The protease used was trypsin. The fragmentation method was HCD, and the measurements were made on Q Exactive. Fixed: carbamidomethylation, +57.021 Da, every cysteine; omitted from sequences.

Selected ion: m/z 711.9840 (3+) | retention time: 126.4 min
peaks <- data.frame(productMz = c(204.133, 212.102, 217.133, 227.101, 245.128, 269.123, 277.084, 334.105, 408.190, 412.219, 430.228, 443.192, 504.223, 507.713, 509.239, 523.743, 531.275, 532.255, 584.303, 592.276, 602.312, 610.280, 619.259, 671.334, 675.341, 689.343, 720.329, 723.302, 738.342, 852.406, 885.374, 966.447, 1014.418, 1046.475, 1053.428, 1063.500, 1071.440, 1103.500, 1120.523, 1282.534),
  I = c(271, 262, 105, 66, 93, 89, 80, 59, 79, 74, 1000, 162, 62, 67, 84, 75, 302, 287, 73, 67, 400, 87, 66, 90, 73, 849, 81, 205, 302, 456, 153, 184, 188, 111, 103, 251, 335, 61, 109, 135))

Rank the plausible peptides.
FPYTTQM[+15.9949]EGPNYSATPEGK (0.98)

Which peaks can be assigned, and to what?
y2 at 204.13, int(PN) at 212.10, a2 at 217.13, int(PE) at 227.10, b2 at 245.13, int(GPN) at 269.12, int(M[+15.9949]E) at 277.08, int(M[+15.9949]EG) at 334.11, b3 at 408.19, y4-H2O at 412.22, y4 at 430.23, b4 at 509.24, y10-NH3²⁺ at 523.74, y5 at 531.28, y10²⁺ at 532.26, y6-H2O at 584.30, b5-H2O at 592.28, y6 at 602.31, b5 at 610.28, y7-H2O at 671.33, y7 at 689.34, b6-H2O at 720.33, b6 at 738.34, y8 at 852.41, b7 at 885.37, y9 at 966.45, b8 at 1014.42, y10-NH3 at 1046.48, b9-H2O at 1053.43, y10 at 1063.50, b9 at 1071.44, y11-NH3 at 1103.50, y11 at 1120.52, b11 at 1282.53

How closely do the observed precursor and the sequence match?
m/z (calc) = 711.9860; error = -2.8 ppm.

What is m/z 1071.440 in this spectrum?
m/z 1071.440 is labelled b9, which refers to the first 9 residues (FPYTTQMEG), charge 1+.

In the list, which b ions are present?
b2, b3, b4, b5, b6, b7, b8, b9 and b11.

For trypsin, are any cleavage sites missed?
No.